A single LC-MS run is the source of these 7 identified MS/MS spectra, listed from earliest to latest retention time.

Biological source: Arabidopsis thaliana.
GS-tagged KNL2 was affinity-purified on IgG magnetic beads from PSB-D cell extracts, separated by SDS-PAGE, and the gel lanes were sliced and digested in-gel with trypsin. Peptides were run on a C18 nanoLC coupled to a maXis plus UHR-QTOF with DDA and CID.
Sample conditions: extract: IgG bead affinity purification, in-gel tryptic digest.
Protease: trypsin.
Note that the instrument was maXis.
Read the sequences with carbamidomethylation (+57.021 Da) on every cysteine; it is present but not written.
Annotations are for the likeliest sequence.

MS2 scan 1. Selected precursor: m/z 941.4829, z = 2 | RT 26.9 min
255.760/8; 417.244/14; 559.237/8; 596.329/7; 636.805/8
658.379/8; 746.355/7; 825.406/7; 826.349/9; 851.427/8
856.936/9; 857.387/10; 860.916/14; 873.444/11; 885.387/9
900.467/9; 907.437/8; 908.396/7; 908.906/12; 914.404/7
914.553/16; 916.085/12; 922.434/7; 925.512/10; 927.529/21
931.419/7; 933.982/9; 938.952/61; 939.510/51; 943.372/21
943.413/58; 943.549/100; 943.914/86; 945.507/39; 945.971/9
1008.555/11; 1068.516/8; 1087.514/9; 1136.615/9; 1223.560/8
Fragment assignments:
- y4, 417.244
- y6, 658.379
- y9, 1008.555
- y10, 1136.615
- b7, 746.355
- b10, 1087.514
- b8-NH3, 857.387
Candidates: {"VASCLSQQNVHLQGVNK": "highly likely, 90%"}
Elemental formula: C78H132N26O26S | Explained intensity: 9% | Cleavages seen: 5 of 16

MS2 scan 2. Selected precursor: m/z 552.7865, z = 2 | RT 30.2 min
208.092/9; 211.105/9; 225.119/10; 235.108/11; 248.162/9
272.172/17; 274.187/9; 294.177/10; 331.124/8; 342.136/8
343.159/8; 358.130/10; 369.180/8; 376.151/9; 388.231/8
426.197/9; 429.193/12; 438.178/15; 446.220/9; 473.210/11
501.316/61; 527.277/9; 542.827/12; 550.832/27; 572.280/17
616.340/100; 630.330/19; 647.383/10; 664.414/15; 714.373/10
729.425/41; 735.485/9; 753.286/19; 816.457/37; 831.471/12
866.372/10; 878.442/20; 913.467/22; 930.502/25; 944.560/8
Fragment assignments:
- y2, 274.187
- y3, 388.231
- y4, 501.316
- y5, 616.340
- y6, 729.425
- y7, 816.457
- y8, 930.502
- b4, 376.151
- y8-NH3, 913.467
- internal DLN, 343.159
Candidates: {"SSNSLDLNVR": "almost certain, 99%"}
Elemental formula: C44H77N15O18 | Explained intensity: 47% | Cleavages seen: 7 of 9

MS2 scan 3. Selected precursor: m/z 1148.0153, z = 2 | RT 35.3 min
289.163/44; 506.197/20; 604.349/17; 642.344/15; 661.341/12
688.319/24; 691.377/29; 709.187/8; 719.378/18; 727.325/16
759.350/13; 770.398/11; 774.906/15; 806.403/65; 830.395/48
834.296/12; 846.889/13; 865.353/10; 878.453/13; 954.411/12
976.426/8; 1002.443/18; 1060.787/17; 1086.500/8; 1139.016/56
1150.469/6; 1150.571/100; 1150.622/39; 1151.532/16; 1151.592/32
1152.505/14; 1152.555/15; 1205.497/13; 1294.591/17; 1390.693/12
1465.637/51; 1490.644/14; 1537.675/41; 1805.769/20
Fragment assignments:
- y3, 289.163
- y6, 604.349
- y7, 691.377
- y8, 806.403
- y15, 1465.637
- y20(2+), 976.426
- b6, 688.319
- b7, 759.350
- b8, 830.395
- b10, 1002.443
- precursor-H2O(2+), 1139.016
Candidates: {"ITESEQAAGDSDEGVDSITTGGR": "highly likely, 90%"}
Elemental formula: C90H147N27O43 | Explained intensity: 41% | Cleavages seen: 9 of 22

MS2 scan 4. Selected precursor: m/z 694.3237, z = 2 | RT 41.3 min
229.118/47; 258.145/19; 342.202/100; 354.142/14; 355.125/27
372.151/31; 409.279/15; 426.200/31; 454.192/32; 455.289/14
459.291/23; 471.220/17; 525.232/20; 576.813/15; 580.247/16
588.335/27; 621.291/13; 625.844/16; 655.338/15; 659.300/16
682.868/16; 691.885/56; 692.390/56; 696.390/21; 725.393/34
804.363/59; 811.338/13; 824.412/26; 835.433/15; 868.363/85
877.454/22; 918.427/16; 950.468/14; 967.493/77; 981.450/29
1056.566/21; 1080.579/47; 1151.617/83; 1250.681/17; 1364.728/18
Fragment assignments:
- y6, 811.338
- y7, 868.363
- y8, 981.450
- y7-CH4SO, 804.363
Candidates: {"TGTFLGSM[+15.9949]WESR": "highly likely, 90%"}
Elemental formula: C60H90N16O20S | Explained intensity: 15% | Cleavages seen: 3 of 11

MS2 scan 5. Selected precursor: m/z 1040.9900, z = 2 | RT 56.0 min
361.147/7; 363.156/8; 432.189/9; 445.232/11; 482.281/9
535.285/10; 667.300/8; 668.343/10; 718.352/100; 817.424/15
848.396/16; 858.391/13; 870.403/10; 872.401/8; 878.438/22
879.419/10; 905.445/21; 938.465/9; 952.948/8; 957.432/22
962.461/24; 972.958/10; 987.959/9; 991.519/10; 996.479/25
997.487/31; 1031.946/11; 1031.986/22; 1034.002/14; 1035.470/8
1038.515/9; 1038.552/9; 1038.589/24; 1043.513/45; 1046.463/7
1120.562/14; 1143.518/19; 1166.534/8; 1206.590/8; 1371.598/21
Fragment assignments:
- y4, 482.281
- y6, 668.343
- y8, 870.403
- y9, 957.432
- y10, 1143.518
- y18(2+), 997.487
- b9, 938.465
- b4-H2O, 361.147
- b5-H2O, 432.189
- precursor-H2O(2+), 1031.986
Candidates: {"SFGSALEFVWSSDGEHAVR": "highly likely, 90%"}
Elemental formula: C93H133N25O30 | Explained intensity: 23% | Cleavages seen: 6 of 18

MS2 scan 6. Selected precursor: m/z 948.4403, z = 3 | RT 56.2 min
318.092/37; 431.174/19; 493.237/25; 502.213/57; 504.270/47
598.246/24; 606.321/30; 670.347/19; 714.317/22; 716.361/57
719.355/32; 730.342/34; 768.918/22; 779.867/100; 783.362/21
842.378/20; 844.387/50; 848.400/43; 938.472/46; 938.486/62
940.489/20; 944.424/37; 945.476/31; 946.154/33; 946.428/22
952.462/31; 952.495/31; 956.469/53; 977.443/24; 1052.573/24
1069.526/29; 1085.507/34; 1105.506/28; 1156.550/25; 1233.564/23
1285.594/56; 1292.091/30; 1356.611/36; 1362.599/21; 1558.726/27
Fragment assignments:
- y4, 504.270
- y6, 719.355
- y7, 848.400
- y8, 977.443
- y9, 1105.506
- y10, 1233.564
- y11, 1362.599
- y13, 1558.726
- y13(2+), 779.867
- y14(2+), 844.387
- y16(2+), 944.424
- b3, 318.092
- b4, 431.174
- b5, 502.213
- b10, 956.469
- b11, 1085.507
- b12, 1156.550
- b13, 1285.594
- b24(2+), 1292.091
- b25(2+), 1356.611
- b7-H2O, 598.246
- b10-H2O, 938.472
Candidates: {"SDDLAGGLNIEAEPVEQQEENTKDEL": "almost certain, 99%"}
Elemental formula: C117H187N31O51 | Explained intensity: 61% | Cleavages seen: 16 of 25

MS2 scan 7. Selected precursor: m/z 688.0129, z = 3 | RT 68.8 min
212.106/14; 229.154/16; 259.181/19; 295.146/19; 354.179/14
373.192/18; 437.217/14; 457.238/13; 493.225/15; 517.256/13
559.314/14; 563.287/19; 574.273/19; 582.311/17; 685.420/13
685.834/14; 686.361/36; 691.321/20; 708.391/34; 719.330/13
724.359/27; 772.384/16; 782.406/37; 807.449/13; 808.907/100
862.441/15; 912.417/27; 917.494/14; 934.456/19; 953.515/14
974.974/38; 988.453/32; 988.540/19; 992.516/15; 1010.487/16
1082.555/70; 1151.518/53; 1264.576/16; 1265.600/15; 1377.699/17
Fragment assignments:
- y3, 437.217
- y4, 574.273
- y8, 988.453
- y9, 1151.518
- y10, 1264.576
- y11, 1377.699
- y14(2+), 808.907
- y18(2+), 974.974
Candidates: {"IGSTSPAALLYDALDHFDR": "highly likely, 90%"}
Elemental formula: C92H140N24O30 | Explained intensity: 31% | Cleavages seen: 8 of 18